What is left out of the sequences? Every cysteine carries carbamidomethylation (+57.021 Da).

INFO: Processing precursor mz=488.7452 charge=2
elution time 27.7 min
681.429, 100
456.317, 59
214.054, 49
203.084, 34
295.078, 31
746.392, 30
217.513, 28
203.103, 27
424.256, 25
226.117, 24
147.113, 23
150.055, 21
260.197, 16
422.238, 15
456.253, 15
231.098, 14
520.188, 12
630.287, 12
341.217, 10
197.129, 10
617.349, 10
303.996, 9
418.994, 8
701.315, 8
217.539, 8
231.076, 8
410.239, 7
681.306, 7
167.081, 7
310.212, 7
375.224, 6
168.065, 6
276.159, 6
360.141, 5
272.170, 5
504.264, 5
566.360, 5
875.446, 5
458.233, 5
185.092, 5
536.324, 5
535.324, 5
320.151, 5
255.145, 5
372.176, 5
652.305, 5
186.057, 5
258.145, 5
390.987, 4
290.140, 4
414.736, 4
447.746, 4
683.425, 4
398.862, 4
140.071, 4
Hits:
- TEELEVEK, very high, 99%
Calculated monoisotopic mass: 975.4761 Da; Mass error: -0.2 ppm; Intensity explained: 18%; Organism: Danio rerio
Ions assigned: y6 (746.392), a2 (203.103), y1 (147.113), b2 (231.098), y5 (617.349), y3 (375.224), y2 (276.159), b3 (360.141), y4 (504.264), y7 (875.446), y2-H2O (258.145)

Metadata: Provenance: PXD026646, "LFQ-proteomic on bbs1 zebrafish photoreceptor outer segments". Species of origin: Danio rerio. Conditions of this sample: material: photoreceptor outer segments (retina); genotype: wild type sibling; time: adult, 5 months; extract: sucrose gradient enriched outer segments. Cleavage enzyme: trypsin. The spectra come from Q Exactive HF, and fragmentation was by HCD.